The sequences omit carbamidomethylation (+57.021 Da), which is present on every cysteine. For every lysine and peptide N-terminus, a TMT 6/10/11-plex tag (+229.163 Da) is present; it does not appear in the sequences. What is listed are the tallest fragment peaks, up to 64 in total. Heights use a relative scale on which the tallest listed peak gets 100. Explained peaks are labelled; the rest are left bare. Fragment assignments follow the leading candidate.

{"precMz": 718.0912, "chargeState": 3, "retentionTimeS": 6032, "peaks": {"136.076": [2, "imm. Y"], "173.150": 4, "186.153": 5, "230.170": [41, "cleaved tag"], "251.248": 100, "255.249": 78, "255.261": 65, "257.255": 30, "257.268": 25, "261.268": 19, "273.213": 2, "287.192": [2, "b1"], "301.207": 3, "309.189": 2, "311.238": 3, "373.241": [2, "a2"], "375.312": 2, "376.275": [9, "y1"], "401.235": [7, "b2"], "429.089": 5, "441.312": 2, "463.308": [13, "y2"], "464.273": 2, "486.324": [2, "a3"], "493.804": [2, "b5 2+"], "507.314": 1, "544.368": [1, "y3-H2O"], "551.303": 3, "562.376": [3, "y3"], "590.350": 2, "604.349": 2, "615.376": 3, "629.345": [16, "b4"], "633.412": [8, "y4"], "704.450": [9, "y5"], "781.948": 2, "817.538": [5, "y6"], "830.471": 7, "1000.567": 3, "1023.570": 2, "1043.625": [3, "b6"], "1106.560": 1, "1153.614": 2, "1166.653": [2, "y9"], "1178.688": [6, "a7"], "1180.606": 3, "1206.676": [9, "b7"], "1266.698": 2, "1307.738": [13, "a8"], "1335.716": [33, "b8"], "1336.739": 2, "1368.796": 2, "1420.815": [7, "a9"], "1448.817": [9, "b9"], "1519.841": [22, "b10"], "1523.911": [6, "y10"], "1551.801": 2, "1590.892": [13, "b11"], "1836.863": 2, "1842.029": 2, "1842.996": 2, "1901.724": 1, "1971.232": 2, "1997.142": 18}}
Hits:
1) GNIDKGYEIAAVSK (confident, 99%)
Modified residues: only the fixed ones
Theoretical neutral mass: 2151.2508 Da
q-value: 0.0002
From protein: Acidic mammalian chitinase (A0A3Q2GB41)
Protein positions: 190-203
Taxon: Cyprinodon variegatus
Neutral mass: 2151.252 Da

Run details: In terms of species, the sample is from Cyprinodon variegatus. Sample details: run type: fraction series; material: liver; sex: male; TMT mix: 5 ethinyl estradiol 100 ng/L pools and 5 solvent control (DMSO) pools; time: 7 days exposure. Enzymatic digestion was performed using trypsin. Which instrument? LTQ Orbitrap Elite.